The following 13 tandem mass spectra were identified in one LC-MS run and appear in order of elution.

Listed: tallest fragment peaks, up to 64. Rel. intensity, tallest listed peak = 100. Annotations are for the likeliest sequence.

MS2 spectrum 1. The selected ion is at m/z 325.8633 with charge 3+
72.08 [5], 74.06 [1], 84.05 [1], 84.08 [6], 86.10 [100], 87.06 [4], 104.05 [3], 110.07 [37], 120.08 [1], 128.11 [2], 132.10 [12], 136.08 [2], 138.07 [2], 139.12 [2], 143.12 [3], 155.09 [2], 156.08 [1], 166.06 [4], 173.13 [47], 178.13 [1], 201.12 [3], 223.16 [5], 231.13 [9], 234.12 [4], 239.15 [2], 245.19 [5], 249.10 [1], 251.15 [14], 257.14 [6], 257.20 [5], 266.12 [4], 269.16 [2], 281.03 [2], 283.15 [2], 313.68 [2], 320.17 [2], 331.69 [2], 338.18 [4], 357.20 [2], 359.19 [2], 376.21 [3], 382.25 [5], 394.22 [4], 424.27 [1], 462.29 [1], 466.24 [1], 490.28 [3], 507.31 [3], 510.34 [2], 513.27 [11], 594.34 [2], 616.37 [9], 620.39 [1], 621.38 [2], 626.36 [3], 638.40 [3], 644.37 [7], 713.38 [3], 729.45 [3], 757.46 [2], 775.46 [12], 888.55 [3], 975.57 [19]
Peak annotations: {"L/I immonium": 86.10, "a2": 173.13, "H immonium": 110.07, "precursor": 975.57, "LH internal": 251.15, "y1": 132.10, "y6": 775.46, "K-NH3 immonium": 84.08, "y3": 382.25, "y2": 245.19, "LH-CO internal": 223.16, "HQ internal": 266.12, "HQK internal": 394.22, "b3": 338.18, "LHQK internal": 507.31, "y7": 888.55, "b2": 201.12, "y5": 638.40, "b6-H2O": 713.38, "b3-H2O": 320.17, "b6-H2O(2+)": 357.20, "b5": 594.34, "y4": 510.34, "Q-NH3 immonium": 84.05, "b4": 466.24}
Sequence: SLHQKHLL [firm]
Intensity explained: 71%

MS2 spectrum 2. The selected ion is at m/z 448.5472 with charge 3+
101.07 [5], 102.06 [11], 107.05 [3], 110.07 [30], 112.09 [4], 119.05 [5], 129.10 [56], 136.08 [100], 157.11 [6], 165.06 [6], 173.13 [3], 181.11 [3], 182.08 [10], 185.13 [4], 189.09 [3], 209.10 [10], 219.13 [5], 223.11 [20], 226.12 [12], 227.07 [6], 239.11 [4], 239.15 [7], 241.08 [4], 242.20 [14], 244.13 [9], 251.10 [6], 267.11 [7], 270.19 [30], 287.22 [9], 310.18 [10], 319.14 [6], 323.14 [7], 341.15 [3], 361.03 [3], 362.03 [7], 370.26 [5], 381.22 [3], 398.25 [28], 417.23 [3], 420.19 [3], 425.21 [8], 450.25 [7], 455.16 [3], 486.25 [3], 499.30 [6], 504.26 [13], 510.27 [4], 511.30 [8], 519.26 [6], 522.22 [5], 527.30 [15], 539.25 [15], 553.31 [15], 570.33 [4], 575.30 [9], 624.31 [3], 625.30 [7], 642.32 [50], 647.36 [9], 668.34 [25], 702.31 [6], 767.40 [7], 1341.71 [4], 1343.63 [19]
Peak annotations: {"Y immonium": 136.08, "b5": 642.32, "b2": 270.19, "b3": 398.25, "precursor": 1343.63, "y4": 539.25, "b4": 527.30, "a2": 242.20, "E immonium": 102.06, "y2": 310.18, "y1": 182.08, "DK internal": 244.13, "y3": 425.21, "b5-NH3": 625.30, "y5": 702.31, "a4": 499.30, "y4-NH3": 522.22, "a3": 370.26, "Q immonium": 101.07, "R-NH3 immonium": 112.09, "b4-NH3": 510.27, "b5-H2O": 624.31, "b3-NH3": 381.22}
Sequence: RIQEDYNDKY [firm]
Intensity explained: 51%

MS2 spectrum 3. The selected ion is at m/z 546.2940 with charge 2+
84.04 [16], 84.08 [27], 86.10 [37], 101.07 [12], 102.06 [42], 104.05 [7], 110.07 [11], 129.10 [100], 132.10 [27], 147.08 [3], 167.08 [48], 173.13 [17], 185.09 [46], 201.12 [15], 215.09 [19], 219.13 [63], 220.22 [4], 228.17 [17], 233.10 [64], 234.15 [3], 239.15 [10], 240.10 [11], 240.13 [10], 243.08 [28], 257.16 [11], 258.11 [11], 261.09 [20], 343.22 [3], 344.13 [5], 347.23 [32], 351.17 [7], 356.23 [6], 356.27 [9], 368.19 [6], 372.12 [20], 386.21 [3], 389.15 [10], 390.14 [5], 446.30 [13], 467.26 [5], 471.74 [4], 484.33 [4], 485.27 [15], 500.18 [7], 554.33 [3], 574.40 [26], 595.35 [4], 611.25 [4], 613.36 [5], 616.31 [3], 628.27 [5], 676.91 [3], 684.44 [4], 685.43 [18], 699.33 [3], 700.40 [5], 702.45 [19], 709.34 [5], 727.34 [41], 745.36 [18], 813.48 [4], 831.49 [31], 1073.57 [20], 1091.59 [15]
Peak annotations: {"a2": 233.10, "y2": 219.13, "a1": 102.06, "b6-H2O": 727.34, "L/I immonium": 86.10, "y3": 347.23, "y7": 831.49, "b2-H2O": 243.08, "K-NH3 immonium": 84.08, "y1": 132.10, "y5": 574.40, "b3-H2O": 372.12, "b2": 261.09, "y6": 702.45, "b6": 745.36, "y6-NH3": 685.43, "KV internal": 228.17, "E-H2O immonium": 84.04, "EQKV internal": 485.27, "y2-H2O": 201.12, "y4": 446.30, "Q immonium": 101.07, "EQ-H2O internal": 240.10, "QK internal": 257.16, "EQ internal": 258.11, "MEQ internal": 389.15, "KVK internal": 356.27, "M immonium": 104.05, "b4-H2O": 500.18, "EQK-H2O internal": 368.19, "QKV internal": 356.23, "b3": 390.14, "b5-H2O": 628.27, "y7-H2O": 813.48, "b8-H2O(2+)": 471.74, "y6-H2O": 684.44, "QKVK internal": 484.33, "EQK internal": 386.21, "y6-NH3(2+)": 343.22}
Sequence: EMEQKVKSL [firm]
Intensity explained: 66%

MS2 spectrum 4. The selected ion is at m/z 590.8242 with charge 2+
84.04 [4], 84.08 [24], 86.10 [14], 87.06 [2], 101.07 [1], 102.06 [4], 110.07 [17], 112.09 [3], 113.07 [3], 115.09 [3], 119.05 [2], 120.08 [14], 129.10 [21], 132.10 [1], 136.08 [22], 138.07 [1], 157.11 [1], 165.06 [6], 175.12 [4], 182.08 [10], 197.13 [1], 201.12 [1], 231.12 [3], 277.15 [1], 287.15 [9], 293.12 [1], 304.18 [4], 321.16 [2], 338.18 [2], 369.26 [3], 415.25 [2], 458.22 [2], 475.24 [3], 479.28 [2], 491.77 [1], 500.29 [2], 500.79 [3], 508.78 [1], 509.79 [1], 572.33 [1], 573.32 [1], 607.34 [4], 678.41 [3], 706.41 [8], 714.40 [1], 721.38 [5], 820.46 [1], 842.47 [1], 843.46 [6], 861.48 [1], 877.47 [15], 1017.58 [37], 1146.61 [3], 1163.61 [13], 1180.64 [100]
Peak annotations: {"precursor": 1180.64, "Y immonium": 136.08, "H immonium": 110.07, "y7": 877.47, "F immonium": 120.08, "y1": 182.08, "b2-NH3": 287.15, "b6": 706.41, "b7": 843.46, "y5": 721.38, "b2": 304.18, "b5": 607.34, "y3": 475.24, "a6": 678.41, "R-NH3 immonium": 112.09, "y2": 338.18, "y3-NH3": 458.22, "y2-NH3": 321.16, "b8(2+)": 500.29, "y6": 820.46, "b8-NH3(2+)": 491.77, "y8-NH3(2+)": 508.78}
Sequence: FRGVFVHRY [firm]
Intensity explained: 58%

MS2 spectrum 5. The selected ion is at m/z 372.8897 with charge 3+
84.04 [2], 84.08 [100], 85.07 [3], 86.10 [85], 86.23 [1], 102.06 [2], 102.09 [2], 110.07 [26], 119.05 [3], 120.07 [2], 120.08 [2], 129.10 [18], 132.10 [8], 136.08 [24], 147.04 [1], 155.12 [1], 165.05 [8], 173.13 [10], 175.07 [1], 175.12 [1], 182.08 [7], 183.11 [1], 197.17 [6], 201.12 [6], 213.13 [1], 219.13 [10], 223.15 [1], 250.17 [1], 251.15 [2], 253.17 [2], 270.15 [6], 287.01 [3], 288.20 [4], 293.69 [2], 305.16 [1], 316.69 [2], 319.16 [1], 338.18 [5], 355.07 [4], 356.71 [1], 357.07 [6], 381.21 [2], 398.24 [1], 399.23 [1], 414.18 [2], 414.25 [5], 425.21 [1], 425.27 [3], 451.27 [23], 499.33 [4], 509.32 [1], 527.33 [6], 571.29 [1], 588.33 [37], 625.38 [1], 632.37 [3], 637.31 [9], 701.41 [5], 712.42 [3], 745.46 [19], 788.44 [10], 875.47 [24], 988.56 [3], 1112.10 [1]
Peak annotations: {"K-NH3 immonium": 84.08, "L/I immonium": 86.10, "y4": 588.33, "H immonium": 110.07, "y7": 875.47, "Y immonium": 136.08, "y3": 451.27, "y6": 788.44, "IS-CO internal": 173.13, "y1": 182.08, "IS internal": 201.12, "y2": 338.18, "y5": 701.41, "y8": 988.56, "b4-NH3": 399.23, "b4-H2O": 398.24, "SS internal": 175.07, "IS-H2O internal": 183.11, "y4-NH3": 571.29}
Sequence: KISSIHIRY [firm]
Intensity explained: 69%

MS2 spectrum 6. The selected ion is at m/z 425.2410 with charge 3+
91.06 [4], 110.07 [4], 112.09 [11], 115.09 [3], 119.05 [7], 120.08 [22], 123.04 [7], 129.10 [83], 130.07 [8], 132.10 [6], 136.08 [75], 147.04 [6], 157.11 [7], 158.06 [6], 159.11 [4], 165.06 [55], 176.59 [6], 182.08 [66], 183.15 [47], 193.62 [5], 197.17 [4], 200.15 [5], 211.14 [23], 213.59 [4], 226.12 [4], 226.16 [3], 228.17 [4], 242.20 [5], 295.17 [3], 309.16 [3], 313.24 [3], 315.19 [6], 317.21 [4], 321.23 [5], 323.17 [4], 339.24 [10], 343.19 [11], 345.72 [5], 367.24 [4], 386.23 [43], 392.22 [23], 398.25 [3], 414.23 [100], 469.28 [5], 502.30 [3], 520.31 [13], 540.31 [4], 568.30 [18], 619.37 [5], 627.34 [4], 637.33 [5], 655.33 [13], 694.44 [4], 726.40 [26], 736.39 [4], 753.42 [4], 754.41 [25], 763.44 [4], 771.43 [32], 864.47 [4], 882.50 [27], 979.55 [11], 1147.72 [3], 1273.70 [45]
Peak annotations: {"b3": 414.23, "Y immonium": 136.08, "y1": 182.08, "PI-CO internal": 183.15, "a3": 386.23, "b8": 882.50, "a7": 726.40, "b7": 754.41, "y3": 392.22, "PI internal": 211.14, "b5": 568.30, "y4": 520.31, "b6": 655.33, "b9": 979.55, "R-NH3 immonium": 112.09, "b2": 343.19, "KPI internal": 339.24, "a2": 315.19, "PGSVK internal": 469.28, "b6-H2O": 637.33, "b7-H2O": 736.39, "a6": 627.34, "y7": 763.44, "APG internal": 226.12, "VK internal": 228.17, "a5": 540.31, "KP internal": 226.16}
Sequence: RWAPGSVKPIY [firm]
Intensity explained: 60%

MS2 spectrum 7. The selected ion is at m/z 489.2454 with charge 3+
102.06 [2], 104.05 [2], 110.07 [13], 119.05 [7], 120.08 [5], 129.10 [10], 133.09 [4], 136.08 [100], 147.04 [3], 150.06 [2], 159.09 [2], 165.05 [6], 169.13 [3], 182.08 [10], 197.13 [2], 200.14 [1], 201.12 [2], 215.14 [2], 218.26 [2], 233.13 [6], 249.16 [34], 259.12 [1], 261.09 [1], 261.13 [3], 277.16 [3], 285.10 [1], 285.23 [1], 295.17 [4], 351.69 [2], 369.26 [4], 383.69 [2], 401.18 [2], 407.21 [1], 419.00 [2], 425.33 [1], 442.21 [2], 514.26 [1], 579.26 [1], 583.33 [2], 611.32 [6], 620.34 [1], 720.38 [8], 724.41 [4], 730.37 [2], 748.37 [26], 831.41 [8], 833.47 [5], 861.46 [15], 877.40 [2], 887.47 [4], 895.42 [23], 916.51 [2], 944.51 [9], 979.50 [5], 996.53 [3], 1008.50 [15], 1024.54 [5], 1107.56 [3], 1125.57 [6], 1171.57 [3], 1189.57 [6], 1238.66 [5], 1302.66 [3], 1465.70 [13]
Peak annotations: {"Y immonium": 136.08, "a2": 249.16, "H immonium": 110.07, "y1": 182.08, "M(+15.99)L-CO internal": 233.13, "y9": 1189.57, "b8": 1024.54, "y10-CH4SO": 1238.66, "b7": 887.47, "y2": 295.17, "a8": 996.53, "M(+15.99)L internal": 261.13, "b9-CH4SO": 1107.56, "b9": 1171.57, "y10": 1302.66, "b2": 277.16, "EDR internal": 401.18, "y3": 442.21, "E immonium": 102.06, "M immonium": 104.05, "IEDR internal": 514.26, "y4": 579.26, "HM(+15.99) internal": 285.10}
Sequence: YIEDRPLHM(+15.99)LY [firm]
Intensity explained: 50%

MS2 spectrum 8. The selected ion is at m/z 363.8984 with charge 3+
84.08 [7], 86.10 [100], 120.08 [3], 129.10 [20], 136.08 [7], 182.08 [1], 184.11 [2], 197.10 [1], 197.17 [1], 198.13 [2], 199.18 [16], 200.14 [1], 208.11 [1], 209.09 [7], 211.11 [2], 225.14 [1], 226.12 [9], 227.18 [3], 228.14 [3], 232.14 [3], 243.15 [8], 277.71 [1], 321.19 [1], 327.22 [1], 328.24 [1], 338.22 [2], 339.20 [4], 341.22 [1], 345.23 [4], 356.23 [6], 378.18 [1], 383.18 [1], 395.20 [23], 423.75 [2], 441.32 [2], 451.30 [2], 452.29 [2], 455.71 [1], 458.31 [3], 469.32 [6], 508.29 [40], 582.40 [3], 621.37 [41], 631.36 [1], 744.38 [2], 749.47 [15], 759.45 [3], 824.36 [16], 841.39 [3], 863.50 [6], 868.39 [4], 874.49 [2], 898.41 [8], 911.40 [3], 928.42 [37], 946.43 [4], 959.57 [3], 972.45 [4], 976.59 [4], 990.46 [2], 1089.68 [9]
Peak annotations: {"L/I immonium": 86.10, "y5": 621.37, "y4": 508.29, "y3": 395.20, "a2": 199.18, "y6": 749.47, "precursor": 1089.68, "NK internal": 243.15, "Y immonium": 136.08, "K-NH3 immonium": 84.08, "y7": 863.50, "b4": 469.32, "LNK internal": 356.23, "y8": 976.59, "b2": 227.18, "b5": 582.40, "y8-NH3": 959.57, "LN internal": 228.14, "b4-NH3": 452.29, "a4": 441.32, "y7-NH3(2+)": 423.75, "b4-H2O": 451.30, "LN-CO internal": 200.14, "IGR internal": 327.22, "y1": 182.08, "b3": 341.22, "y3-NH3": 378.18}
Sequence: LLNKLIGRY [firm]
Intensity explained: 66%

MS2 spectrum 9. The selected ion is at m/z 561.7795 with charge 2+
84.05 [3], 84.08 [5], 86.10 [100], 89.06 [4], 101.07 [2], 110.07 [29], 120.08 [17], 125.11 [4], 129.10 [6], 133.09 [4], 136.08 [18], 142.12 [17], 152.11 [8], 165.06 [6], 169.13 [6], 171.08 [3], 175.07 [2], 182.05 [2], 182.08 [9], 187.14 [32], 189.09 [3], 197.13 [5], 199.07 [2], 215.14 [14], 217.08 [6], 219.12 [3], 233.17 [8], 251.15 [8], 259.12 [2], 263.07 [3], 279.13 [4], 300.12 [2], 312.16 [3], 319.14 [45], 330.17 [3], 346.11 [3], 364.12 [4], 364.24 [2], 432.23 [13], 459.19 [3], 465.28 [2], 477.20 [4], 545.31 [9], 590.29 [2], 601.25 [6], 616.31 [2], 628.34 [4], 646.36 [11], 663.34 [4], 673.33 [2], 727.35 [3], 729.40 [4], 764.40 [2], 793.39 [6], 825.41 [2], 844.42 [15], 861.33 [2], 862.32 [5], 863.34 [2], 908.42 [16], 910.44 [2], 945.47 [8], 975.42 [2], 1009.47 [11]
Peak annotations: {"L/I immonium": 86.10, "y2": 319.14, "a2": 187.14, "H immonium": 110.07, "Y immonium": 136.08, "y7": 908.42, "y7-CH4SO": 844.42, "b2": 215.14, "y3": 432.23, "y8": 1009.47, "y5": 646.36, "y1": 182.08, "y4": 545.31, "LH internal": 251.15, "y8-CH4SO": 945.47, "y6": 793.39, "TD internal": 217.08, "b2-H2O": 197.13, "y6-CH4SO": 729.40, "TDM(+15.99) internal": 364.12, "b4": 477.20, "y5-H2O": 628.34, "b3-H2O": 312.16, "TDM(+15.99)-H2O internal": 346.11, "b4-H2O": 459.19, "DM(+15.99) internal": 263.07, "b3": 330.17, "TD-CO internal": 189.09, "TLLH internal": 465.28, "b6-H2O": 673.33, "LLH internal": 364.24, "TD-H2O internal": 199.07}
Sequence: LTDM(+15.99)TLLHY [firm]
Intensity explained: 73%

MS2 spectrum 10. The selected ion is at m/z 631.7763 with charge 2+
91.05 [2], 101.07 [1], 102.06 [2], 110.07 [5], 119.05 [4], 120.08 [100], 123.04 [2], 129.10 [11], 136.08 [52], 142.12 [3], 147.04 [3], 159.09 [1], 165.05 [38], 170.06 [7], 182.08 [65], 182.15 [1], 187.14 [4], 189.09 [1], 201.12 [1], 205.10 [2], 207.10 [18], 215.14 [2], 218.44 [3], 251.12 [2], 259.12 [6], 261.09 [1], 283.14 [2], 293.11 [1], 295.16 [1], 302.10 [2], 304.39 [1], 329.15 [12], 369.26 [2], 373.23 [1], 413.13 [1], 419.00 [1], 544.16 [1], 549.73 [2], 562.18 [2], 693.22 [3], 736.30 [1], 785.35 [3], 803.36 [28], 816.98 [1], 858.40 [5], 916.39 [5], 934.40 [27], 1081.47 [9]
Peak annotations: {"F immonium": 120.08, "y1": 182.08, "Y immonium": 136.08, "b7": 803.36, "b8": 934.40, "y2": 329.15, "b9": 1081.47, "b8-H2O": 916.39, "b7-H2O": 785.35, "EGD internal": 302.10, "E immonium": 102.06, "ME internal": 261.09, "b3": 373.23}
Sequence: KLMEEGDMFY [good]
Intensity explained: 68%

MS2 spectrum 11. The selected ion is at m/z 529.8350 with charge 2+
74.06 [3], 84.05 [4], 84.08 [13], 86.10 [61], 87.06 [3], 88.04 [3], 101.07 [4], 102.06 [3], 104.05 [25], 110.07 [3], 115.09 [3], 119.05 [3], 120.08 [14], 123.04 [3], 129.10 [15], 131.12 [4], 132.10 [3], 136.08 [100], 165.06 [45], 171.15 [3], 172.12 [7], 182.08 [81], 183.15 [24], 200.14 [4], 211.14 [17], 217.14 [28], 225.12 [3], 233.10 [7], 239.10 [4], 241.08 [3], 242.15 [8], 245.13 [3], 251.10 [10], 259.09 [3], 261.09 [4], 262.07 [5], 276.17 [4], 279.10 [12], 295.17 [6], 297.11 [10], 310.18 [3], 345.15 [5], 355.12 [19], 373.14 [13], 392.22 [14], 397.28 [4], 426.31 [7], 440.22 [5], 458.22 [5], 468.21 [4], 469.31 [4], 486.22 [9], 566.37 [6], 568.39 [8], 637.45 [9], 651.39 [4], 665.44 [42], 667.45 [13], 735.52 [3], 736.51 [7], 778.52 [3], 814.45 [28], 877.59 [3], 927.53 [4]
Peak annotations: {"Y immonium": 136.08, "y1": 182.08, "L/I immonium": 86.10, "y3": 392.22, "b6": 667.45, "K-NH3 immonium": 84.08, "b5": 568.39, "b2": 242.15, "KVVV internal": 426.31, "y2": 295.17, "b4": 469.31, "Q-NH3 immonium": 84.05, "Q immonium": 101.07, "b2-NH3": 225.12, "b8": 877.59}
Sequence: LQKVVVPIY [firm]
Intensity explained: 42%

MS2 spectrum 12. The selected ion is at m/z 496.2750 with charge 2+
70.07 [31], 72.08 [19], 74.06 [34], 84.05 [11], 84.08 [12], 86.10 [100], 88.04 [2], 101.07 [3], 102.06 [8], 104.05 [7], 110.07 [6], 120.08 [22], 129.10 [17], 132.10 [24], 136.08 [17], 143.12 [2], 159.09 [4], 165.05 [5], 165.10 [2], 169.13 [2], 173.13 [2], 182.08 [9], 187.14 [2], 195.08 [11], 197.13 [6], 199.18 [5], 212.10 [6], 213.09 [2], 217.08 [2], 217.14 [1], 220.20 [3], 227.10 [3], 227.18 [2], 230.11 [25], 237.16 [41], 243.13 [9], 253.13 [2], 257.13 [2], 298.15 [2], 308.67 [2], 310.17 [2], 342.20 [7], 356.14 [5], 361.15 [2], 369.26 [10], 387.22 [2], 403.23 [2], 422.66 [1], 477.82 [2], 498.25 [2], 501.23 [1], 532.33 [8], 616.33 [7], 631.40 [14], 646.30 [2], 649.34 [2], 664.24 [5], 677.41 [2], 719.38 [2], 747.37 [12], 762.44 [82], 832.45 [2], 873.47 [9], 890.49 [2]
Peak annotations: {"L/I immonium": 86.10, "y6": 762.44, "a1": 74.06, "b2": 230.11, "y1": 132.10, "V immonium": 72.08, "y5": 631.40, "b6": 747.37, "Q-NH3 immonium": 84.05, "y7-NH3": 873.47, "y4": 532.33, "M immonium": 104.05, "b5": 616.33, "b2-H2O": 212.10, "Q immonium": 101.07, "b3": 361.15, "MVR internal": 387.22, "y7": 890.49, "b2-NH3": 213.09, "b5(2+)": 308.67, "y2-H2O": 227.18}
Sequence: TQMVRMIL [firm]
Intensity explained: 57%

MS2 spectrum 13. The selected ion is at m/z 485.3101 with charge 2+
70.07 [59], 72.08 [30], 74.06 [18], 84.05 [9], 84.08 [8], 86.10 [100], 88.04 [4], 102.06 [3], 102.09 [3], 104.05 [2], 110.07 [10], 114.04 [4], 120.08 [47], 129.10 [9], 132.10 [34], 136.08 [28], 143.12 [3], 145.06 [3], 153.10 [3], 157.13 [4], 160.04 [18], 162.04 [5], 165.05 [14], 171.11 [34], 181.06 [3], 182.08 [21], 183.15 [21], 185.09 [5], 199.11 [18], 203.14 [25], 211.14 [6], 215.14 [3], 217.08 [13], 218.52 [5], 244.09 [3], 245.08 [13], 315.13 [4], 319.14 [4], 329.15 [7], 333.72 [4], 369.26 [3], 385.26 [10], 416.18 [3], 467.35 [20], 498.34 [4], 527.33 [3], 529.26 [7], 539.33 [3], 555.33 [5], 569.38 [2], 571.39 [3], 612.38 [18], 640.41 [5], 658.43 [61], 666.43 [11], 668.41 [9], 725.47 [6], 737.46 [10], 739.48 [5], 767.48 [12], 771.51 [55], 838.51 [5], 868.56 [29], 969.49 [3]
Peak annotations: {"L/I immonium": 86.10, "y6": 658.43, "P immonium": 70.07, "y7": 771.51, "y1": 132.10, "a2": 171.11, "V immonium": 72.08, "y8": 868.56, "y2": 203.14, "PI-CO internal": 183.15, "a1": 74.06, "b2": 199.11, "b7": 767.48, "PISRLV internal": 666.43, "b6": 668.41, "PI internal": 211.14, "b8": 838.51, "a7": 739.48, "y6-H2O": 640.41, "b5": 555.33, "y5": 571.39, "a5": 527.33, "RLV internal": 369.26}
Sequence: TPISRLVAL [firm]
Intensity explained: 61%

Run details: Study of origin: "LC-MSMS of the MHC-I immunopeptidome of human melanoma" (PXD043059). The sample was sourced from Homo sapiens. Experimental condition: extract: MHC class I immunoprecipitated peptides. Digestion protocol: none (no protease). Tandem mass spectra were obtained on orbitrap.